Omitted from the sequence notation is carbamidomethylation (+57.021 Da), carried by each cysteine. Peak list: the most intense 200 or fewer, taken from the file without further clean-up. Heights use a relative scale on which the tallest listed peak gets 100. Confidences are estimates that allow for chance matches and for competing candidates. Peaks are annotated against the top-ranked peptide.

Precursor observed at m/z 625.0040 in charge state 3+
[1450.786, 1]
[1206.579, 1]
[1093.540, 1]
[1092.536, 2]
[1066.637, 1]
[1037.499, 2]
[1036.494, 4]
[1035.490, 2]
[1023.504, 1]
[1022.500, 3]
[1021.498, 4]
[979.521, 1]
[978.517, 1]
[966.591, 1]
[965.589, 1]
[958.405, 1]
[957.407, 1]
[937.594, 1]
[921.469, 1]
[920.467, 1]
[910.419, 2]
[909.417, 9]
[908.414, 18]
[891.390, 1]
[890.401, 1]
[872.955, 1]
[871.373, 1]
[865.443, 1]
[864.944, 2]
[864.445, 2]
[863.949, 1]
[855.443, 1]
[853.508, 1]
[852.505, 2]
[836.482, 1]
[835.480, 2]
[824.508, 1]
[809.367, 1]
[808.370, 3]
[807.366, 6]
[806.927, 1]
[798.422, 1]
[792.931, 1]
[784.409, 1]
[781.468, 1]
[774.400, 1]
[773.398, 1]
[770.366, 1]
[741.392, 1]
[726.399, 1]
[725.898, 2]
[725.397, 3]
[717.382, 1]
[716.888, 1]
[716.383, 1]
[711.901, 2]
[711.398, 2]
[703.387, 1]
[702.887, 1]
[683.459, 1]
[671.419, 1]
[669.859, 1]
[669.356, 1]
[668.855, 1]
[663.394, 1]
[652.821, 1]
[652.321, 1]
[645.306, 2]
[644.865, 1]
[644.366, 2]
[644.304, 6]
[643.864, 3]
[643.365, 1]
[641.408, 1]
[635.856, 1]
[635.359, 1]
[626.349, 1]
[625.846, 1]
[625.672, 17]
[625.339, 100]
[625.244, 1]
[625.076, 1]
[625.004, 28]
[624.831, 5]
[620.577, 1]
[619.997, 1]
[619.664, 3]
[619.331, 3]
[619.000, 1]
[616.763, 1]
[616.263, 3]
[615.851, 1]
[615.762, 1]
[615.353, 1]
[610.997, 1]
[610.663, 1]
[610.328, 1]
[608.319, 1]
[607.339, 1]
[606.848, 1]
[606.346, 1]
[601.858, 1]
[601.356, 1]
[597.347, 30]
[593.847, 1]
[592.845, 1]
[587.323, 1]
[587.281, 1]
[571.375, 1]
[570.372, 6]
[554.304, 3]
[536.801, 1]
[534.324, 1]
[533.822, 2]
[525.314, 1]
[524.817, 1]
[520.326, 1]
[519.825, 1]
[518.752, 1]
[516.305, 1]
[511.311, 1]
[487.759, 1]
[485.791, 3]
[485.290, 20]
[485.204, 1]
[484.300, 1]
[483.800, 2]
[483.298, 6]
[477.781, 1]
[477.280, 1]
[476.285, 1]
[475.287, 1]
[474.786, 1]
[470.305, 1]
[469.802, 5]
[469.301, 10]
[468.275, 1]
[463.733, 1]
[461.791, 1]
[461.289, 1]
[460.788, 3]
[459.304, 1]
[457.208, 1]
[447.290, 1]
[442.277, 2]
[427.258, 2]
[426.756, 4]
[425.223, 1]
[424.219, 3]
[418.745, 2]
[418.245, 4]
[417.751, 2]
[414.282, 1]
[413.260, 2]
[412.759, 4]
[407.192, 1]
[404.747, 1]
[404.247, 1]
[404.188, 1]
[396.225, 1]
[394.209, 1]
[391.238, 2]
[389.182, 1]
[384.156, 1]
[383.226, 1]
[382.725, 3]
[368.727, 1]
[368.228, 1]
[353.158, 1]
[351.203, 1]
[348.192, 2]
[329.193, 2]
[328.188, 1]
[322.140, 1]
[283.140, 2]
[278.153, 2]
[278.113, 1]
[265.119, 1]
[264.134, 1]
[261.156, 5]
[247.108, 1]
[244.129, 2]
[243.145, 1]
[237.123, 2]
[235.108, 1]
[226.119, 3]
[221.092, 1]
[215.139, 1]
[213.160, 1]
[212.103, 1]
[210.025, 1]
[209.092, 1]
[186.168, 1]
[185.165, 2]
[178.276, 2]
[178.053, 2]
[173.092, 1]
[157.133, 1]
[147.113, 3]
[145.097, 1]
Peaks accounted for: y(1) +K 147.113, y(2) +N 261.156, y(3) +Y 424.219, y(4) +Y 587.281, y(5) +G 644.304, y(6) +Y 807.366, y(6)^2 404.188, y(7) +T 908.414, y(8) +I 1021.498, y(9) +A 1092.536, y(10) +N 1206.579, y(11)^2 +P 652.321, b(2) +TA 173.092, b(3) +R 329.193, b(4) +I 442.277, b(5) +K 570.372, b(7) +PN 781.468, b(7)^2 391.238, b(8) +A 852.505, b(8)^2 426.756, b(9) +I 965.589, b(9)^2 483.298, b(10) +T 1066.637, b(10)^2 533.822, b(11)^2 +Y 615.353, b(12)^2 +G 643.864, b(13)^2 +Y 725.397, b(14)^2 +Y 806.927, b(15)^2 +N 863.949, y(2)-H2O 243.145, y(2)-NH3 244.129, y(3)-NH3 407.192, y(7)-H2O 890.401, y(7)-NH3 891.390, b(7)-NH3^2 382.725, b(8)-NH3 835.480, b(8)-H2O^2 417.751, b(8)-NH3^2 418.245, b(9)-NH3^2 474.786, b(10)-H2O^2 524.817, b(11)-H2O^2 606.346, b(13)-NH3^2 716.888, b(14)-NH3^2 798.422, b(15)-NH3^2 855.443, a(2) 145.097, a(4) 414.282, a(8) 824.508, a(9) 937.594, p-H2O^3 619.000, p-NH3^3 619.331, p^3 625.004, int PN 212.103, int IT 215.139, int YG 221.092, int TY-CO 237.123, int TY-H2O 247.108, int TY 265.119, int YN 278.113, int PNA 283.140, int TYG 322.140, int YGY 384.156, int PNAI 396.225, int TYGY 485.204, b(7)-NH3^2 isotope 383.226, b(8)-NH3^2 isotope 418.745, y(3) isotope 425.223, b(8)^2 isotope 427.258, b(9)-NH3^2 isotope 475.287, b(9)^2 isotope 483.800, b(9)^2 2nd isotope 484.300, b(10)-H2O^2 isotope 525.314, b(10)^2 isotope 534.324, b(5) isotope 571.375, b(11)^2 isotope 615.851, p-NH3^3 isotope 619.664, p-NH3^3 2nd isotope 619.997, b(12)^2 isotope 644.366, b(12)^2 2nd isotope 644.865, y(5) isotope 645.306, y(11)^2 isotope 652.821, b(13)^2 isotope 725.898, b(13)^2 2nd isotope 726.399, y(6) isotope 808.370, y(6) 2nd isotope 809.367, b(8)-NH3 isotope 836.482, b(8) isotope 853.508, y(7) isotope 909.417, y(7) 2nd isotope 910.419, b(9) isotope 966.591, y(8) isotope 1022.500, y(8) 2nd isotope 1023.504, y(9) isotope 1093.540
Interpretation: TARIKPNAITYGYYNK (prob. 99%)
Calculated monoisotopic mass: 1871.9894 Da | Mass error: +0.4 ppm | Bond coverage: 14 of 15 | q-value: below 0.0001 | Residues whose order the peaks leave open: T1-A2

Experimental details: Species in the dataset: Homo sapiens and Mus musculus. Sample conditions: genotype: JMJD5 wild type. Protease used: trypsin. Mass spectrometer Orbitrap Fusion Lumos, fragmentation HCD.